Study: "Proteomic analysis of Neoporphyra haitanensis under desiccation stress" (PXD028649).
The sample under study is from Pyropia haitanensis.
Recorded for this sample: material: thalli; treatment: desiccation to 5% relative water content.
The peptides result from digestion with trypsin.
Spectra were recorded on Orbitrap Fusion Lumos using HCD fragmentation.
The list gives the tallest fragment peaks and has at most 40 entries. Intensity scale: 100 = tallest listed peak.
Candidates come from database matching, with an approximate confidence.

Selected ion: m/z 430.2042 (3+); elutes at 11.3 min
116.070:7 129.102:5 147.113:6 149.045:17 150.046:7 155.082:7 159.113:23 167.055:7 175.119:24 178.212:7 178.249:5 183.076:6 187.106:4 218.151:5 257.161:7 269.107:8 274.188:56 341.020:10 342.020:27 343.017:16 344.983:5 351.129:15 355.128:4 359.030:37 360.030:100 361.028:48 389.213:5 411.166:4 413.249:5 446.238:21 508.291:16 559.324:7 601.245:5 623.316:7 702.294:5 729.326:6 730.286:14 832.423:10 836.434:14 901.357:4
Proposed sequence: STMHSGELGDVR [secure, 99%]
Molecular formula: C51H85N17O20S | Calculated monoisotopic mass: 1287.5877 Da | Precursor mass error: +2.3 ppm | Backbone bonds with an ion: 7 of 11 | Measured neutral mass: 1287.591 Da
Peak annotations:
116.070 7 unknown
129.102 5 unknown
147.113 6 unknown
149.045 17 unknown
150.046 7 unknown
155.082 7 unknown
159.113 23 unknown
167.055 7 unknown
175.119 24 y1
178.212 7 unknown
178.249 5 unknown
183.076 6 unknown
187.106 4 unknown
218.151 5 unknown
257.161 7 y2-NH3
269.107 8 unknown
274.188 56 y2
341.020 10 unknown
342.020 27 unknown
343.017 16 unknown
344.983 5 unknown
351.129 15 unknown
355.128 4 unknown
359.030 37 unknown
360.030 100 unknown
361.028 48 unknown
389.213 5 y3
411.166 4 internal HSGE
413.249 5 unknown
446.238 21 y4
508.291 16 unknown
559.324 7 y5
601.245 5 b6
623.316 7 unknown
702.294 5 a7
729.326 6 unknown
730.286 14 b7
832.423 10 y8
836.434 14 unknown
901.357 4 unknown